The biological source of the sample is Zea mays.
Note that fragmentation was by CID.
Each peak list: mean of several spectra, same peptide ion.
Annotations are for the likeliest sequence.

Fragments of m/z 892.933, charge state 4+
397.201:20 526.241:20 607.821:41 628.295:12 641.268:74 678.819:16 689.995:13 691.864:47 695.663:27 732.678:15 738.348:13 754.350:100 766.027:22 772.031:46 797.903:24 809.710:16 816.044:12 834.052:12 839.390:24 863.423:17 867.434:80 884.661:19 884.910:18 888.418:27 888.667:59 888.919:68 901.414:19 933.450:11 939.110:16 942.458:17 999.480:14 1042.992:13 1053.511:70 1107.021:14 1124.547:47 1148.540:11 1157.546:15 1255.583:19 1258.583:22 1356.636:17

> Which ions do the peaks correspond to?
y3 = 397.201, y4 = 526.241, b11++ = 607.821, y10++ = 628.295, y5 = 641.268, y11++ = 678.819, b13++ = 691.864, b20+++ = 695.663, b21+++ = 738.348, y6 = 754.350, b22+++ = 772.031, b15++ = 797.903, b24+++ = 839.390, b16++ = 863.423, y7 = 867.434, p-H2O++++ = 888.418, p-NH3++++ = 888.667, p-NH3++++ isotope = 888.919, b25+++ = 901.414, b18-H2O++ = 933.450, b26+++ = 939.110, b18++ = 942.458, b19++ = 999.480, b20++ = 1042.992, y8 = 1053.511, b21++ = 1107.021, y9 = 1124.547, b22-H2O++ = 1148.540, b22++ = 1157.546, y10 = 1255.583, b24++ = 1258.583, y11 = 1356.636

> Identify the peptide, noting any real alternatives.
  IHDLIGIHTDVPAPDMGTNSQTMAWILDEYSK: 0.99

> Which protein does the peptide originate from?
Glutamate dehydrogenase (GDH1, Q43260), residues 128 to 159.

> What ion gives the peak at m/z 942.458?
The peak at m/z 942.458 belongs to b18++, i.e. the first 18 residues (IHDLIGIHTDVPAPDMGT), charge 2+.